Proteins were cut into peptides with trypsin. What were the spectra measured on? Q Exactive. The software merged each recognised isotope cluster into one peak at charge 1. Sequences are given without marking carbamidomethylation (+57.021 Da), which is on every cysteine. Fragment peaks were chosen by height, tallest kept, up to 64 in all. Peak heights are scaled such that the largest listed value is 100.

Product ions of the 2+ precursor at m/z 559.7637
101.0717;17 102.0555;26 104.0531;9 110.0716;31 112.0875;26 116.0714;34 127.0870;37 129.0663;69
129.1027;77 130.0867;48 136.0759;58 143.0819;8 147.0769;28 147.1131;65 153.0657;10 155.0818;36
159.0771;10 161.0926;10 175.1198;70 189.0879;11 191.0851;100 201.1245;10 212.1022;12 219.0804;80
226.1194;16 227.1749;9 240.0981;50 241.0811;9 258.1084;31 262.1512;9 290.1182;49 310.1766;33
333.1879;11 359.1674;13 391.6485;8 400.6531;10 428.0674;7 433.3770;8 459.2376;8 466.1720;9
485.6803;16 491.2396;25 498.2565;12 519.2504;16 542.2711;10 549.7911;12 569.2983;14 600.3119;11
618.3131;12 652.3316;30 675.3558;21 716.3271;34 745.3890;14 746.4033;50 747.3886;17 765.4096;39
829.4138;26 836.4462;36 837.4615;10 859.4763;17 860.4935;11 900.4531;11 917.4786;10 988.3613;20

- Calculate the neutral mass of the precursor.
  M = (m/z − 1.00728) × 2 = 1117.513 Da.

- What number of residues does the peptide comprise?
  It contains 10 residues.

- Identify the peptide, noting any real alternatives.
  M[Oxidation]AAIM[Oxidation]ASTYK
Match confidence: firm

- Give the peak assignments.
  191.09 → a2
219.08 → b2
129.10 → y1-H2O
147.11 → y1
136.08 → imm(Y)
290.12 → b3
130.09 → y1-NH3
155.08 → b2-CH4SO
716.33 → y6
310.18 → y2
652.33 → y6-CH4SO
829.41 → y7
226.12 → b3-CH4SO
569.30 → y5
498.26 → y4
900.45 → y8
104.05 → imm(M)